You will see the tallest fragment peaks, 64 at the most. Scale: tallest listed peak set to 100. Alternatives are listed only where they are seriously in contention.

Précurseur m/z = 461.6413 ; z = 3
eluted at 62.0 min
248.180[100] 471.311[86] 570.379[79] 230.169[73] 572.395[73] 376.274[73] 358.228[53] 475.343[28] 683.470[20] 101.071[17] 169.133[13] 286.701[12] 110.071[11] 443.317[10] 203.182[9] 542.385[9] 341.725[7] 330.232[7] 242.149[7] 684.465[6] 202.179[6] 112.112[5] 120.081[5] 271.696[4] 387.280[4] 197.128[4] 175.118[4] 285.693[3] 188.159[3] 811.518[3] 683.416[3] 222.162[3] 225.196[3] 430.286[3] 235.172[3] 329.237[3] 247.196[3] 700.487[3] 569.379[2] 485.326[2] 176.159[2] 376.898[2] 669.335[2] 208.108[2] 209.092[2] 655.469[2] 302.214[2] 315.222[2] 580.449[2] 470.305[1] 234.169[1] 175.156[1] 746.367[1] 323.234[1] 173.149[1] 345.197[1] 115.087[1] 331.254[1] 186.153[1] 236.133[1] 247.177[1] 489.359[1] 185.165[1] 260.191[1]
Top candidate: [TMT6plex]-QLVLQPVK[TMT6plex]
Confidence: confident, 99%
Next best: none in contention
Modified residues: a TMT 6/10/11-plex tag on the N-terminus and a TMT 6/10/11-plex tag on K8
Elemental formula: C59[13C]8H117N13[15N]2O15
Calculated mass: 1381.9063 Da
Error: -3.0 ppm
Share of listed intensity explained: 71%
Cleavages seen: 7 of 7
Source protein: Chromodomain-helicase-DNA-binding protein 8 (Chd8, Q09XV5)
Precursor neutral mass: 1381.902 Da
Order taken from the database: none
Marked peaks: 101.071 imm(Q), 169.133 int PV-CO, 197.128 int PV, 230.169 cleaved tag, 242.149 int LQ, 286.701 y3++, 330.232 a1, 358.228 b1, 376.274 y1, 443.317 a2, 471.311 b2, 475.343 y2, 542.385 a3, 570.379 b3, 572.395 y3, 655.469 a4, 683.470 b4, 811.518 b5

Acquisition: The sample under study is from Mus musculus. The sample: material: CD4+ T cell blasts; extract: streptavidin affinity purification; mixed: p110δ-AviTag vs control pull-down, unstimulated vs TCR-stimulated. Protease: trypsin. Which instrument and fragmentation? Q Exactive Plus and HCD.